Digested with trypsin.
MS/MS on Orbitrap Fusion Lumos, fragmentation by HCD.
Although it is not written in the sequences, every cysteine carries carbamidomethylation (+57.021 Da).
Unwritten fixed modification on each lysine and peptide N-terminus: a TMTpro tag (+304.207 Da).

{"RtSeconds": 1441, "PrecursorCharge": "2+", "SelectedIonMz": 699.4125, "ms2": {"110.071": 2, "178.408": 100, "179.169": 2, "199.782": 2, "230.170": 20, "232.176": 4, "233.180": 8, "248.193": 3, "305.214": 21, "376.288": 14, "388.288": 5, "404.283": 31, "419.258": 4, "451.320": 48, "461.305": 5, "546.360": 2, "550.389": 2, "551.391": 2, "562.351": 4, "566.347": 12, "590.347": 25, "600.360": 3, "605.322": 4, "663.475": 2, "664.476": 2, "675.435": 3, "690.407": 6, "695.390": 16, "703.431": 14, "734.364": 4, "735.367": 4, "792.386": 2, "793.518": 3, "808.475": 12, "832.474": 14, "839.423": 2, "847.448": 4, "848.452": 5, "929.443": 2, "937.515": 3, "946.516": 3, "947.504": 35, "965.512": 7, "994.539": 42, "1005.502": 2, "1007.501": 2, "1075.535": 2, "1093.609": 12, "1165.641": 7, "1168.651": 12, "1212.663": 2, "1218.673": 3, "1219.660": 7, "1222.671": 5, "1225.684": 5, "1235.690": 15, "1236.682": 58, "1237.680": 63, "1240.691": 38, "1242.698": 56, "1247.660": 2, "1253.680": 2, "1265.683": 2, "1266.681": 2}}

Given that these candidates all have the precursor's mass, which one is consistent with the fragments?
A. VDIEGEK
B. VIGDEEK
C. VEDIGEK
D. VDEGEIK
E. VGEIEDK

Answer: E
Ion matches (b and y): 4 for A, 4 for B, 4 for C, 4 for D and 12 for E.

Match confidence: 0.99
Ions assigned: 451.320 (y1) | 566.347 (y2) | 695.390 (y3) | 808.475 (y4) | 937.515 (y5) | 994.539 (y6) | 404.283 (b1) | 461.305 (b2) | 590.347 (b3) | 703.431 (b4) | 832.474 (b5) | 947.504 (b6) | 376.288 (a1) | 562.351 (a3) | 675.435 (a4) | 690.407 (precursor-H2O^2) | 305.214 (intact tag)